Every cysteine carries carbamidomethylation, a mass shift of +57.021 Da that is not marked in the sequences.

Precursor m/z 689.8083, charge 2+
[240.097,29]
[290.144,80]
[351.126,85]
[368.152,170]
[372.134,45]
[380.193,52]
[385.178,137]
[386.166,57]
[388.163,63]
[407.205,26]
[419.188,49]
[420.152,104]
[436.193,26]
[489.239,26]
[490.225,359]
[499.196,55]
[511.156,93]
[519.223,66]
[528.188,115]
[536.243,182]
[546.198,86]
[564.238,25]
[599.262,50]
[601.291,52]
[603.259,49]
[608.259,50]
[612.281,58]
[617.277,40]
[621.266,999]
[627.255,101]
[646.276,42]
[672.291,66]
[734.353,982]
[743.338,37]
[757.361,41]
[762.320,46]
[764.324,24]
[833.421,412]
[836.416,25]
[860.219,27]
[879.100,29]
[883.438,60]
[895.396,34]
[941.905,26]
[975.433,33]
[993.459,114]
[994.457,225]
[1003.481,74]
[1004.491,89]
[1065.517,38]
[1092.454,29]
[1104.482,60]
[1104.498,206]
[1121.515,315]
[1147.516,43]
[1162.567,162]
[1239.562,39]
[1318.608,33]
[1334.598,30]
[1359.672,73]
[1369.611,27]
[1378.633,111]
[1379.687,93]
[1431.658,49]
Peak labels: b2-H2O+ = 240.097; y2+ = 290.144; b3-H2O+ = 368.152; b3+ = 386.166; int(QCV) = 388.163; y3+ = 419.188; y4+ = 490.225; b4-H2O+ = 528.188; b4+ = 546.198; y5-H2O+ = 603.259; y5+ = 621.266; b5-H2O+ = 627.255; y6+ = 734.353; y7+ = 833.421; y8-H2O+ = 975.433; y8+ = 993.459; y9-NH3+ = 1104.482; y9+ = 1121.515
Best candidate: EQQCVIMAEN[+0.9840]R (confidence 99%)
Modified residues: deamidation on N10
Elemental formula: C54H91N17O21S2
Bonds covered: 8 of 10
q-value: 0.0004
Precursor neutral mass: 1377.602 Da

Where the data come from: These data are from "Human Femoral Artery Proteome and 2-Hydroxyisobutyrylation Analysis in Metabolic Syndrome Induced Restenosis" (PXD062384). Taxon: Homo sapiens. Digestion of the proteins employed trypsin. Spectra from timsTOF Pro. The software merged each recognised isotope cluster into one peak at charge 1.